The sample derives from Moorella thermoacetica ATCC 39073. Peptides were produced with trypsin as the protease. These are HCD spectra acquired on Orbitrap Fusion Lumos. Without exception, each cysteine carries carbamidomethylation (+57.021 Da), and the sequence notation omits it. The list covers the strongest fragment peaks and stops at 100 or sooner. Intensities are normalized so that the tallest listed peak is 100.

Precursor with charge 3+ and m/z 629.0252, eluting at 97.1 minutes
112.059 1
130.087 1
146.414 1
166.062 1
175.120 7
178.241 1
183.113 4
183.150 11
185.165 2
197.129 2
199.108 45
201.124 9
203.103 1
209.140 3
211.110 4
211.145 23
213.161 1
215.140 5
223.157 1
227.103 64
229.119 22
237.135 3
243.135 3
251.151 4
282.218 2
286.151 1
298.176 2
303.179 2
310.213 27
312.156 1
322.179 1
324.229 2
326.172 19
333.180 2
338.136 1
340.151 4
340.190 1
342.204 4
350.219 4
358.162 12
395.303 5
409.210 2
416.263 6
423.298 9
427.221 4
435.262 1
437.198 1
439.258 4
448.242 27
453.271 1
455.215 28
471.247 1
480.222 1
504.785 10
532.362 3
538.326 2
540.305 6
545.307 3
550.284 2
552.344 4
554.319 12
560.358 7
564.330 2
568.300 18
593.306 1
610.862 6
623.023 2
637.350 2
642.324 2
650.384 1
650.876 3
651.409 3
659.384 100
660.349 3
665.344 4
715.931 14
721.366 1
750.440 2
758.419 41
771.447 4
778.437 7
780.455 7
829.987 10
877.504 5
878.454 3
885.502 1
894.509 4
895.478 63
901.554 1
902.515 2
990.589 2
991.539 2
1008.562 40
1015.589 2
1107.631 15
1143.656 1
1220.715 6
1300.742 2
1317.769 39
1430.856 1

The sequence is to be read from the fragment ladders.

The uncharged mass of the precursor at m/z 629.0252 (3+) is 1884.054 Da.

y series, reading in from the C-terminus, initial value water plus a proton (19.018):
y1 175.120: +156.102 = R
y2 303.179: +128.059 = Q
y3 416.263: +113.084 = L/I
y4 545.307: +129.044 = E
y6 758.419: +213.112 = tentatively G + R, or N + V, order unknown
y7 895.478: +137.059 = H
y8 1008.562: +113.084 = L/I
y9 1107.631: +99.069 = V
y10 1220.715: +113.084 = L/I
y11 1317.769: +97.054 = P
y12 1430.856: +113.087 = L/I
The last y ion falls 454.21 short of MH+, which corresponds to an unresolved gap

Here is the b series, read from the N-terminus and starting from a proton (1.007):
b2 227.103: +226.096 = tentatively E + P, order unknown
b3 326.172: +99.069 = V
b4 455.215: +129.043 = E
b5 568.300: +113.085 = L/I
b7 778.437: +210.137 = tentatively L/I + P, order unknown
b8 877.504: +99.067 = V
b9 990.589: +113.085 = L/I

Together the steps give <226.096>VELPLVLH<213.112>ELQR, with each open stretch written as its mass. Mass does not tell L from I, so L stands for either.

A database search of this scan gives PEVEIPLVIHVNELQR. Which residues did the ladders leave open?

226.096: PE, 226.095 by calculation
213.112: VN, 213.111 by calculation
Its calculated mass is 1884.047 Da, and the precursor gives 1884.054.

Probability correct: 99%
Peaks accounted for: 175.120 [y1], 303.179 [y2], 416.263 [y3], 545.307 [y4], 758.419 [y6], 895.478 [y7], 448.242 [y7++], 1008.562 [y8], 504.785 [y8++], 1107.631 [y9], 554.319 [y9++], 1220.715 [y10], 610.862 [y10++], 1317.769 [y11], 659.384 [y11++], 1430.856 [y12], 715.931 [y12++], 780.455 [y13++], 829.987 [y14++], 894.509 [y15++], 227.103 [b2], 326.172 [b3], 455.215 [b4], 568.300 [b5], 778.437 [b7], 877.504 [b8], 990.589 [b9], 564.330 [b10++], 286.151 [y2-NH3], 642.324 [y5-NH3], 878.454 [y7-NH3], 991.539 [y8-NH3], 1300.742 [y11-NH3], 650.384 [y11-H2O++], 650.876 [y11-NH3++], 771.447 [y13-H2O++], 885.502 [y15-H2O++], 550.284 [b5-H2O], 199.108 [a2], 298.176 [a3], 427.221 [a4], 540.305 [a5], 750.440 [a7], 623.023 [prec-H2O+++], 183.150 [int. IP-CO], 185.165 [int. LV-CO], 201.124 [int. EV-CO], 209.140 [int. HV-CO], 211.110 [int. EV-H2O], 211.145 [int. IP], 213.161 [int. LV], 215.140 [int. EI-CO], 223.157 [int. IH-CO], 229.119 [int. EV], 237.135 [int. HV], 243.135 [int. EI], 251.151 [int. IH], 310.213 [int. PLV], 322.179 [int. EIP-H2O], 324.229 [int. IPL], 340.151 [int. EVE-H2O], 340.190 [int. EIP], 342.204 [int. VEI], 350.219 [int. VIH], 358.162 [int. EVE], 423.298 [int. IPLV], 439.258 [int. VEIP], 453.271 [int. EIPL], 471.247 [int. EVEI], 480.222 [int. HVNE], 560.358 [int. PLVIH]